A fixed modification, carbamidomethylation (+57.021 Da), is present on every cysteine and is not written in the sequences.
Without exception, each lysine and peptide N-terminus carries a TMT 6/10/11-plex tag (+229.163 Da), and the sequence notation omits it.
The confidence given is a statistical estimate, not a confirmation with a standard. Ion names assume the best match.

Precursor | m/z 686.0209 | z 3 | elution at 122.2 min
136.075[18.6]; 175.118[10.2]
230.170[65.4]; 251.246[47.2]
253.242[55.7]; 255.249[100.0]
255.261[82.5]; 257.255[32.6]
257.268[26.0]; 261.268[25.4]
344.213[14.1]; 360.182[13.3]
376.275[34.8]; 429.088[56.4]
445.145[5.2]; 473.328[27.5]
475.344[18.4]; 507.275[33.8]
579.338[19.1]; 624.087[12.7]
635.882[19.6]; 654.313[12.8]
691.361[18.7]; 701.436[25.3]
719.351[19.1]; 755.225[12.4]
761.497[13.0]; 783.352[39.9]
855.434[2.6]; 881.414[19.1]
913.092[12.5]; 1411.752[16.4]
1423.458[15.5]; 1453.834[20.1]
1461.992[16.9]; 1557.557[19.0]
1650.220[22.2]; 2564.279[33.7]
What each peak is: 136.075 imm Y, 230.170 tag ion, 344.213 b2, 376.275 y1, 475.344 y2, 507.275 b3, 654.313 b4, 701.436 y4, 719.351 b5-CH4SO, 783.352 b5
Sequence: GGYM(+15.99)EVINMDPEVK
P(correct): 99%
Mods: oxidation on M4; Chemical formula: C84[13C]8H148N18[15N]2O28S2; Theoretical neutral mass: 2055.0422 Da; Precursor mass error: -0.7 ppm; Matched intensity: 27%; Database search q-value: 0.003; Protein match: alanine transaminase (A0A3Q2CKY3); Location: 827-840; Protein's organism: Cyprinodon variegatus; Neutral mass: 2055.041 Da; Order not shown by the fragments: G1-G2, V6-D10, P11-E12

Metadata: The sample was prepared from Cyprinodon variegatus. Sample details: run type: fraction series; material: liver; sex: male; TMT mix: 5 ethinyl estradiol 100 ng/L pools and 5 solvent control (DMSO) pools; time: 7 days exposure. Enzymatic digestion was performed using trypsin. Mass spectrometer used: LTQ Orbitrap Elite.